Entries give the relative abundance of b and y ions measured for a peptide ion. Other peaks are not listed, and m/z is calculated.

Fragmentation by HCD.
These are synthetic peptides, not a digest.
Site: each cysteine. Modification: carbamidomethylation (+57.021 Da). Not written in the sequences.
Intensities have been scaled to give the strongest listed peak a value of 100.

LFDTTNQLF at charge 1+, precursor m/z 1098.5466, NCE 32
166.086 24 y1
261.160 47 b2
279.170 12 y2
376.187 72 b3
407.229 12 y3
477.234 53 b4
578.282 25 b5
692.325 52 b6
820.384 100 b7
933.468 21 b8

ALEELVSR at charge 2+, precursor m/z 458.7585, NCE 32
175.119 30 y1
185.128 100 b2
237.655 4 y4^2
262.151 63 y2
314.171 10 b3
361.219 57 y3
443.214 5 b4
474.303 55 y4
603.346 61 y5
732.389 82 y6

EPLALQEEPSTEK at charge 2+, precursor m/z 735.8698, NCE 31
147.113 6 y1
227.103 7 b2
276.155 6 y2
340.187 6 b3
377.203 11 y3
411.224 12 b4
464.235 7 y4
474.219 2 y8^2
524.308 5 b5
530.761 4 y9^2
561.288 100 y5
652.366 3 b6
671.348 7 y12^2
690.330 25 y6
781.409 2 b7
819.373 53 y7
910.452 2 b8
947.432 57 y8
1060.516 65 y9
1131.553 37 y10
1244.637 14 y11
1341.690 1 y12

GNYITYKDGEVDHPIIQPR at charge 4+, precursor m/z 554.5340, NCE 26
172.072 13 b2
335.135 10 b3
362.229 8 y6^2
430.759 3 y7^2
448.219 2 b4
501.935 6 y13^3
513.314 2 y4
537.806 3 y9^2
549.267 1 b5
556.290 15 y14^3
589.972 100 y15^3
602.328 1 y10^2
627.667 48 y16^3
630.838 5 y11^2
682.021 59 y17^3
688.352 13 y12^2
723.451 8 y6
752.399 7 y13^2
833.931 2 y14^2
884.455 4 y15^2

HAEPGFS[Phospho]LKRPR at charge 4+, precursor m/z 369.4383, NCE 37
175.119 87 y1
209.103 100 b2
272.172 54 y2
278.688 9 y4^2
335.230 18 y5^2
338.146 89 b3
428.273 8 y3
492.220 7 b5
556.368 9 y4
669.452 4 y5

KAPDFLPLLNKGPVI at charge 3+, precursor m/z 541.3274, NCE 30
132.102 37 y1
200.139 4 b2
314.195 3 y6^2
328.223 3 y3
336.689 7 b6^2
370.737 3 y7^2
385.216 22 b7^2
412.219 13 b4
475.805 84 y9^2
513.340 12 y5
559.287 84 b5
627.382 43 y6
647.880 14 b12^2
672.372 100 b6
740.466 59 y7
745.940 8 b14^2
853.551 24 y8
882.508 23 b8
950.603 63 y9
995.592 3 b9
1109.635 3 b10

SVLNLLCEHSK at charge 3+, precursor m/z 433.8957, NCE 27
147.113 7 y1
187.108 63 b2
234.145 13 y2
300.192 5 b3
330.642 5 y5^2
371.204 17 y3
387.184 13 y6^2
414.235 5 b4
443.726 27 y7^2
500.246 14 y4
500.748 42 y8^2
527.319 5 b5
557.290 88 y9^2
606.824 3 y10^2
660.277 100 y5
773.361 87 y6
886.445 54 y7
1000.488 19 y8

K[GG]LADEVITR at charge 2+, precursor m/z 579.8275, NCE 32
175.119 5 y1
276.167 6 y2
356.229 9 b2
389.251 6 y3
427.266 7 b3
488.319 7 y4
542.293 2 b4
617.362 15 y5
671.336 1 b5
732.389 24 y6
770.404 2 b6
803.426 100 y7
883.488 1 b7
916.510 29 y8

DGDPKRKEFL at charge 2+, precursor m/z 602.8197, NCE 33
132.102 2 y1
173.056 4 b2
279.170 6 y2
288.083 4 b3
399.217 1 b7^2
459.282 100 y7^2
463.738 6 b8^2
516.795 2 y8^2
536.308 2 y4
537.272 12 b9^2
545.306 18 y9^2
692.409 2 y5
917.557 4 y7
926.469 1 b8

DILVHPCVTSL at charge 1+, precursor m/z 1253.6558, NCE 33
219.134 3 y2
229.118 28 b2
342.202 100 b3
441.271 47 b4
578.330 92 b5
579.281 8 y5
675.382 7 b6
676.333 98 y6
813.392 46 y7
835.413 16 b7
912.461 11 y8
934.482 19 b8
1025.545 7 y9
1035.529 7 b9
1122.561 5 b10
1138.629 6 y10

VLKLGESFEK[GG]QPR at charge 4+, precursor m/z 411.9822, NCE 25
136.589 3 y2^2
175.119 14 y1
213.160 16 b2
272.172 100 y2
321.688 7 y4^2
400.230 37 y3
459.743 10 y6^2
478.256 37 y11^3
503.259 11 y7^2
515.951 60 y12^3
567.781 7 y8^2
596.291 15 y9^2
642.368 17 y4
652.833 39 y10^2
716.881 12 y11^2
727.435 6 b7
771.411 13 y5
874.503 4 b8

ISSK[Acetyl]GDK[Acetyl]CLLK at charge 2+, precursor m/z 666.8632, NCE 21
147.113 14 y1
201.123 10 b2
258.145 5 b5^2
260.197 8 y2
373.281 1 y3
458.261 10 b4
523.289 17 y8^2
533.312 6 y4
566.805 100 y9^2
610.321 44 y10^2
630.309 4 b6
703.417 8 y5
800.415 4 b7
818.444 7 y6
875.466 55 y7
960.445 1 b8
1045.571 8 y8
1073.530 6 b9
1132.603 20 y9
1186.614 11 b10
1219.635 8 y10